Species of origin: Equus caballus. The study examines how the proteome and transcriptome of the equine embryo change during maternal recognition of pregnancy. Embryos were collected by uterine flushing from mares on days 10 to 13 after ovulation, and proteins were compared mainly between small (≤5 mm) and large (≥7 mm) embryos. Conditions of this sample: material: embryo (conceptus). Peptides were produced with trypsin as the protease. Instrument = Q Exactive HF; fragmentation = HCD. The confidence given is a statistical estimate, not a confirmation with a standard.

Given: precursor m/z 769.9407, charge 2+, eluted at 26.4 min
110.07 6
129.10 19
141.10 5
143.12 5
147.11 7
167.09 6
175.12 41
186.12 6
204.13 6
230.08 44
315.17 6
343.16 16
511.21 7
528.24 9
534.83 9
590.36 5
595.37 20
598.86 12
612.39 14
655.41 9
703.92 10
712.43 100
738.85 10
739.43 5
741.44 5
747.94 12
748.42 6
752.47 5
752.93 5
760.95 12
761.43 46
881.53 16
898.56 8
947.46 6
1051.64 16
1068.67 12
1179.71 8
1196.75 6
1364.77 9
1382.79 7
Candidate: DNIQGITK[Carbamidomethyl]PAIRR [likely]
Assignments:
175.12	y1 +R
612.39	y5
898.56	y7 +TK[Carbamidomethyl]
1068.67	y9 +GI
534.83	y9++
598.86	y10++ +Q
655.41	y11++ +I
712.43	y12++ +N
230.08	b2 +DN
343.16	b3 +I
528.24	b5 +QG
1364.77	b12
595.37	y5-NH3
881.53	y7-NH3
1051.64	y9-NH3
590.36	y10-NH3++
703.92	y12-NH3++
511.21	b5-NH3
315.17	a3
761.43	p-NH3++